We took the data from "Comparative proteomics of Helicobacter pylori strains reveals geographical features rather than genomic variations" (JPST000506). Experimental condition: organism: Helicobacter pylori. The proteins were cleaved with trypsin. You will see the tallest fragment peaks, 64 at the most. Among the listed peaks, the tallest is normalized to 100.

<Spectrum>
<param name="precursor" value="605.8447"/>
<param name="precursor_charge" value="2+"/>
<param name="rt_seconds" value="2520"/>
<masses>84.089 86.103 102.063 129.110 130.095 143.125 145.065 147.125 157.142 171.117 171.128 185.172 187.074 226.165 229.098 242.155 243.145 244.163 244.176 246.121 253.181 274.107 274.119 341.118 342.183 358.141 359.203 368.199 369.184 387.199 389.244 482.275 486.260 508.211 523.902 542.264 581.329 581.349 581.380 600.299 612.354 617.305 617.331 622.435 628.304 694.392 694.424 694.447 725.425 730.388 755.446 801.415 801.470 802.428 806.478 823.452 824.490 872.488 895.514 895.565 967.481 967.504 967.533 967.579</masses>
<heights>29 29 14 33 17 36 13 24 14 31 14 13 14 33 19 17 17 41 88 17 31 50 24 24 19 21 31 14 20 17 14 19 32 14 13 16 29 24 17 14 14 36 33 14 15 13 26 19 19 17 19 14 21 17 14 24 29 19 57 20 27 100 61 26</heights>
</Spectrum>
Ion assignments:
244.163 y2 +PK
359.203 y3 +D
612.354 y5 +RP
725.425 y6 +L
824.490 y7 +V
145.065 b2 +SG
274.107 b3 +E
387.199 b4 +I
486.260 b5 +V
755.446 b7 +LR
967.533 b9 +PD
342.183 y3-NH3
806.478 y7-H2O
369.184 b4-H2O
581.329 b6-H2O
246.121 a3
482.275 LRPD internal
Candidate sequences: {"SGEIVLRPDPK": 0.99}
Molecular formula: C53H91N15O17 | Theoretical neutral mass: 1209.6717 Da | Error: +2.6 ppm | Precursor neutral mass: 1209.675 Da